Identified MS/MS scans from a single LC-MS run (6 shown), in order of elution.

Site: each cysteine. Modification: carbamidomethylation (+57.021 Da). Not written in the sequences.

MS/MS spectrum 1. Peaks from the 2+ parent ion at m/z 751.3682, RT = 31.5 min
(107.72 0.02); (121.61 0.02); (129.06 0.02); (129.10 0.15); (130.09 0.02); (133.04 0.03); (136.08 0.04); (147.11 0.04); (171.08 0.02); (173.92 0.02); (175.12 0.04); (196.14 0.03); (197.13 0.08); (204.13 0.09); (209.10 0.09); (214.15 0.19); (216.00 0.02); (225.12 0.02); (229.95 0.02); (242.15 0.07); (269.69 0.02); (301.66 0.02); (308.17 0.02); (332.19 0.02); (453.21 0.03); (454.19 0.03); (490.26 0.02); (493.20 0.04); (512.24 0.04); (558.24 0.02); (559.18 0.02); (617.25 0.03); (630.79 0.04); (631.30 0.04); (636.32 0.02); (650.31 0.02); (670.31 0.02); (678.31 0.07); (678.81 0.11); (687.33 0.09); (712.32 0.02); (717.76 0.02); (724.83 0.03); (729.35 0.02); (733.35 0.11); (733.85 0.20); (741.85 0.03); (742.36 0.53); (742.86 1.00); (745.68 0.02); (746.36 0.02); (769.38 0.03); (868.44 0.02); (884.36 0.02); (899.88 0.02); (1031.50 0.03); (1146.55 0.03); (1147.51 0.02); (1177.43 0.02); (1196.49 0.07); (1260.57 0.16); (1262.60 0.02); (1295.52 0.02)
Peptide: QINDYVEKGTQGK plus a sodium ion in place of a proton (+21.982 Da), site not determined
Probability: 90%
Also possible: none close
Peak annotations:
mz,ion
129.10,y1-H2O
130.09,y1-NH3
136.08,immonium Y
147.11,y1
204.13,y2
214.15,a2
225.12,b2-NH3
242.15,b2
332.19,y3
453.21,b4-H2O
454.19,b4-NH3
490.26,y5
617.25,b5-NH3
630.79,y11++
631.30,y11++ 13C
678.31,b12++
687.33,y12++
733.35,b6
742.36,precursor-H2O++
742.86,precursor-NH3++
769.38,y7
868.44,y8
884.36,b7
1031.50,y9
1146.55,y10
1260.57,y11

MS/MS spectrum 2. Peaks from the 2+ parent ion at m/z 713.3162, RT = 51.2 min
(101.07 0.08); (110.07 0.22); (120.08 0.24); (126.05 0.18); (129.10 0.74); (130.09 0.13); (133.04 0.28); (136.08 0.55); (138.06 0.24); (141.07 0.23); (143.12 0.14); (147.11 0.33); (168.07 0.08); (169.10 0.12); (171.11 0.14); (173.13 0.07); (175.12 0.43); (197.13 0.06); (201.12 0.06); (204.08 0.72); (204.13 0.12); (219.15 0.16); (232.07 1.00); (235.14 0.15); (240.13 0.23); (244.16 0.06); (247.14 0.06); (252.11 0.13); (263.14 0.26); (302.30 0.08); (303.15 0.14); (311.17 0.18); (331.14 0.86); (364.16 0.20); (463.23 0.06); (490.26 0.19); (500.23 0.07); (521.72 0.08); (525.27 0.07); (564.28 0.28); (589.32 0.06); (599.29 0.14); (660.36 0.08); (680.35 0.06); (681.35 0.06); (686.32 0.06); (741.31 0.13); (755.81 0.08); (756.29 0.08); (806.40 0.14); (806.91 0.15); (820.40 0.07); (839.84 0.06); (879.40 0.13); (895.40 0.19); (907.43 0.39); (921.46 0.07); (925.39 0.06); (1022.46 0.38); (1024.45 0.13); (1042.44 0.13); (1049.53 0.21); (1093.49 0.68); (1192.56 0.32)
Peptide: CAVADSCAVSLDR picked at isotope +2
Probability: 90%
Also possible: none close
Peak annotations:
mz,ion
133.04,a1
143.12,int(AV-CO)
171.11,int(AV)
173.13,int(SL-CO)
175.12,y1
201.12,int(SL)
204.08,a2
232.07,b2
303.15,a3
331.14,b3
490.26,y4
660.36,y6
820.40,y7
907.43,y8
1022.46,y9
1093.49,y10
1192.56,y11

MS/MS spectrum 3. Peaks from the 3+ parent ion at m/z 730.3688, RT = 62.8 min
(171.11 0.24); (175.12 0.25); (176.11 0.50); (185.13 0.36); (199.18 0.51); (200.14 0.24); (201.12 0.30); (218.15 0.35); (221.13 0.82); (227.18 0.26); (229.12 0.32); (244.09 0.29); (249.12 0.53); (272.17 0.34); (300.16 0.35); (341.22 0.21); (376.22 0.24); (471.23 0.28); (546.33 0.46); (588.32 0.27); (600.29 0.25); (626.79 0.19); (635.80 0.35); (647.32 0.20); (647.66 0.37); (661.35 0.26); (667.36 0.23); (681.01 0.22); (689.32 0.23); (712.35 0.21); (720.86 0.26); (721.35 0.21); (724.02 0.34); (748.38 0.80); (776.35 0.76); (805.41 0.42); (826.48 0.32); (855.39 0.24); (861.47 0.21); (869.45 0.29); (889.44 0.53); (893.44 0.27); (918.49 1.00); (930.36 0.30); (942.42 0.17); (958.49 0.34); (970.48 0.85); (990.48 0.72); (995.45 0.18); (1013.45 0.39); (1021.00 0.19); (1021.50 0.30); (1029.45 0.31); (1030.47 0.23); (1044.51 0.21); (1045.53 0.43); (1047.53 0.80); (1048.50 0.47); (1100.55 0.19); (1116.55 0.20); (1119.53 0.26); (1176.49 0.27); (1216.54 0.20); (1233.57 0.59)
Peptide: FTSDKFESAKEGLSDGLSAAK picked at isotope +1
Probability: 99%
Also possible: none close
Peak annotations:
mz,ion
171.11,int(GL)
200.14,y2-H2O
201.12,y2-NH3
218.15,y2
221.13,a2
249.12,b2
300.16,int(EGL)
376.22,y4
546.33,y6
588.32,y12++
626.79,b11-H2O++
635.80,b11++
661.35,y7
667.36,y14++
681.01,y20+++
720.86,b13++
724.02,precursor-H2O+++
748.38,y8
805.41,y16++
855.39,b7
861.47,y9
869.45,y17++
918.49,y10
942.42,b8
970.48,y19++
995.45,b9-H2O
1013.45,b9
1021.00,y20++
1021.50,b20++
1047.53,y11

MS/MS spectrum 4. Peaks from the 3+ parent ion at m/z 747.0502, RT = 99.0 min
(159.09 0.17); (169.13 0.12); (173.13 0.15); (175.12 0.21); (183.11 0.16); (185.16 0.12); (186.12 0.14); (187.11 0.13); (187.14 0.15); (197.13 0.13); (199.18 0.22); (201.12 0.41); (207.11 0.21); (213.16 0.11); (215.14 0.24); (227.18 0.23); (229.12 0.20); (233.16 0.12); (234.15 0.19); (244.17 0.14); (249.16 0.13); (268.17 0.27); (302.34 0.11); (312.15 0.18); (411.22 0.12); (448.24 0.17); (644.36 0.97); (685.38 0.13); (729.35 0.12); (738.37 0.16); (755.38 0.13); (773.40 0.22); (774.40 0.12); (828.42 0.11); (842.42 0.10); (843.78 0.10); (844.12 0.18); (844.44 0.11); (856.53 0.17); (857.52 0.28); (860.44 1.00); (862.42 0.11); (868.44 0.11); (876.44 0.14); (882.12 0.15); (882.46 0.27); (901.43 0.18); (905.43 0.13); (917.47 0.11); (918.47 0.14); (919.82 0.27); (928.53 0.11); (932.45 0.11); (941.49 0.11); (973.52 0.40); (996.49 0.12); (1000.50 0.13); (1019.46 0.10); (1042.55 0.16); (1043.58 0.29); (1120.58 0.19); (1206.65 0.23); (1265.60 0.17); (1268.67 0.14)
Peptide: GKTLVADVSSCFLSEPVDVSK picked at isotope +1
Probability: 90%
Also possible: none close
Peak annotations:
mz,ion
186.12,b2
234.15,y2
312.15,int(PVD)
411.22,int(PVDV)
448.24,y4
644.36,y6
685.38,b7
755.38,y7-H2O
773.40,y7
842.42,y8-H2O
860.44,y8
941.49,b10-NH3
973.52,y9
1120.58,y10
1265.60,b12

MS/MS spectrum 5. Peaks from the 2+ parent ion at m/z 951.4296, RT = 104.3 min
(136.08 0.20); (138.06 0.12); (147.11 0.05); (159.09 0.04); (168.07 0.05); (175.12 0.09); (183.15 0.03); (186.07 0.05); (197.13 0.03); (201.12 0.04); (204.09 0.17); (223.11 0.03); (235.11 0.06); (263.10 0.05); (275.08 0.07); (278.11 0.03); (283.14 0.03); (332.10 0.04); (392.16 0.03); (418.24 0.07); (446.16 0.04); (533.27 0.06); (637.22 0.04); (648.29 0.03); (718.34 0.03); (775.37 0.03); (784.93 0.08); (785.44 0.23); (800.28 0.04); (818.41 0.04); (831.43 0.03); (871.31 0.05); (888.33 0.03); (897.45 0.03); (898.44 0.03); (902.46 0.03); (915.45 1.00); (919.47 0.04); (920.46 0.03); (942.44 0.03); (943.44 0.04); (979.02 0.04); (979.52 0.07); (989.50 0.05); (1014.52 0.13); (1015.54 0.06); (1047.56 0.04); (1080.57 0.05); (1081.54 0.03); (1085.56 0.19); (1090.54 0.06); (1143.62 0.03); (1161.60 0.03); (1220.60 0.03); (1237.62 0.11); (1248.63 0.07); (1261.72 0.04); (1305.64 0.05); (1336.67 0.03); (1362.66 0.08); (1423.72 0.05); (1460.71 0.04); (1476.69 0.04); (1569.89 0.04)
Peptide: DFYNGGYAVPGLDDTAAR
Probability: 90%
Also possible: none close
Peak annotations:
mz,ion
136.08,immonium Y
175.12,y1
197.13,int(VP)
235.11,a2
263.10,b2
278.11,int(YN)
392.16,int(YNGG)
418.24,y4
533.27,y5
637.22,b6-NH3
648.29,y6
800.28,b7-NH3
818.41,y8
897.45,y9-H2O
915.45,y9
942.44,precursor-H2O++
1014.52,y10
1085.56,y11
1248.63,y12
1305.64,y13
1362.66,y14
1476.69,y15

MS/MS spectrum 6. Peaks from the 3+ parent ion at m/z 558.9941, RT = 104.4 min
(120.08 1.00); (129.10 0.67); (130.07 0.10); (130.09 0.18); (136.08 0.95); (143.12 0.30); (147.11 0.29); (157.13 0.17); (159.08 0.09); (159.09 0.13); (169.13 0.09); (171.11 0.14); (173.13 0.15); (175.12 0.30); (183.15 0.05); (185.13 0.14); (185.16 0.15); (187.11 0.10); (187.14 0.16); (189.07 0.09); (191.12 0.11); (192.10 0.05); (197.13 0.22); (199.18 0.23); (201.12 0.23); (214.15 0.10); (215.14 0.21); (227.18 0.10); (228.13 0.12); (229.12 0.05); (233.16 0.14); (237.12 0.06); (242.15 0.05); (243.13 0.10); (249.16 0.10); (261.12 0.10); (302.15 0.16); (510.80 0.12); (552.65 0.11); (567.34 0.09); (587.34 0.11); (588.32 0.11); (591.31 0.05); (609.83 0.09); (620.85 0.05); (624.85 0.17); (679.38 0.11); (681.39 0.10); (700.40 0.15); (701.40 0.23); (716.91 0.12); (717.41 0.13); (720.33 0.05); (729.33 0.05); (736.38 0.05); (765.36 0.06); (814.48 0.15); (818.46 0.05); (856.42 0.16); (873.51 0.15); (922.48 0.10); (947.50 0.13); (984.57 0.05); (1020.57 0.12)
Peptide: QLALDLFGTKDAIIR picked at isotope +1
Probability: 98%
Also possible: none close
Peak annotations:
mz,ion
120.08,immonium F
175.12,y1
214.15,a2
242.15,b2
510.80,y9++
552.65,precursor-H2O+++
567.34,y10++
587.34,y5
624.85,y11++
681.39,y12++
716.91,y13++
717.41,y13++ 13C
873.51,y8
1020.57,y9

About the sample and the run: Protein digestion was performed with trypsin.